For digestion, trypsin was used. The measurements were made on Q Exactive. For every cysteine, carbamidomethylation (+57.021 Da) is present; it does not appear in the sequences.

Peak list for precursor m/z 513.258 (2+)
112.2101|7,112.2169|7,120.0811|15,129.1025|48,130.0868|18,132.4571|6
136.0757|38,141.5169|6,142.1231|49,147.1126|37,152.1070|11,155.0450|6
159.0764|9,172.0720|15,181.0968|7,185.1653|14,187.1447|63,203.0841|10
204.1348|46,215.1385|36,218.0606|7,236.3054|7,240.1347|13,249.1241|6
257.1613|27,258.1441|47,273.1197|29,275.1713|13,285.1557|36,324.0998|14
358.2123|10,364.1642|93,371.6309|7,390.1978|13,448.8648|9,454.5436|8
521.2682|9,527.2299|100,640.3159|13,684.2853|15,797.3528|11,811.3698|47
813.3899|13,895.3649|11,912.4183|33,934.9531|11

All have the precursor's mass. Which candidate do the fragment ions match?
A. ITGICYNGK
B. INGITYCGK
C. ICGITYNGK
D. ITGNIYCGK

Answer: D
b and y ion matches: 5 for A, 6 for B, 3 for C and 8 for D.

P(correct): 99%
Annotation: 147.11 -> y1, 204.13 -> y2, 364.16 -> y3, 527.23 -> y4, 640.32 -> y5, 811.37 -> y7, 912.42 -> y8, 215.14 -> b2, 129.10 -> y1-H2O, 130.09 -> y1-NH3, 187.14 -> a2, 159.08 -> internal-TG, 172.07 -> internal-GN, 218.06 -> internal-CG, 273.12 -> internal-TGN, 285.16 -> internal-GNI, 324.10 -> internal-YC, 136.08 -> imm. Y